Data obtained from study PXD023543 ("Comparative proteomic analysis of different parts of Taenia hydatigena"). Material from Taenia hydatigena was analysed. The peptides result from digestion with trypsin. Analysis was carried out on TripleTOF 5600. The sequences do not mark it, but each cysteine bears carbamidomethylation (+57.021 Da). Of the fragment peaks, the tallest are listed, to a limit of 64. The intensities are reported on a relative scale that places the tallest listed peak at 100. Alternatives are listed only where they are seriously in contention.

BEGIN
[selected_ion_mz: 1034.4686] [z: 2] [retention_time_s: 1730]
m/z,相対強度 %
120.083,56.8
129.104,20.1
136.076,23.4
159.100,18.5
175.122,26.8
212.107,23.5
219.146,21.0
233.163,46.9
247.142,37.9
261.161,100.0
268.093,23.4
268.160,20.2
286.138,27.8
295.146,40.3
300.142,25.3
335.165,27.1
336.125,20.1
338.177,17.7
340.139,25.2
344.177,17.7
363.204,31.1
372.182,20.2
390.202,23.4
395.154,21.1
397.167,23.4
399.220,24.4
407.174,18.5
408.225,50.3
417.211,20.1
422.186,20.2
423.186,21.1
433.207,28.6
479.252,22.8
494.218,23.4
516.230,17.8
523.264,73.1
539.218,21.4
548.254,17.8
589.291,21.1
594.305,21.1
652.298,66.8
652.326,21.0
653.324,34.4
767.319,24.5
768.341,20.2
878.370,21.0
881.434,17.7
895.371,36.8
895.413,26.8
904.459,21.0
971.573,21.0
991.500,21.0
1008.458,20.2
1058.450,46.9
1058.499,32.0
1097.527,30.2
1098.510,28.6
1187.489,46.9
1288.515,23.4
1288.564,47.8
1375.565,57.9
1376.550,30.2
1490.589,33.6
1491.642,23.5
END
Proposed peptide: LFFVADSTEYQDEGQYR
Estimated probability: 99%
PTMs: none | Bonds covered: 12 of 16 | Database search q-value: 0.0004 | Protein match: Basement membrane-specific heparan sulfate proteoglycan core protein (TcWFU_005152, A0ABR4QRE0) | Stretches of unproven order: L1-F2, V4-A5, Y10-Q11, G14-Q15
Fragment annotation: y_1 = 175.122, y_2 = 338.177, y_4 = 523.264, y_5 = 652.298, y_6 = 767.319, y_8 = 1058.450, y_9 = 1187.489, y_10 = 1288.564, y_11 = 1375.565, y_12 = 1490.589, b_2 = 261.161, b_3 = 408.225, b_8 = 881.434, y_7-NH3 = 878.370, y_15-H2O++ = 895.371, a_2 = 233.163, internal-FV-CO = 219.146, internal-FV = 247.142, internal-VAD = 286.138, internal-FVAD = 433.207, immonium F = 120.083, immonium Y = 136.076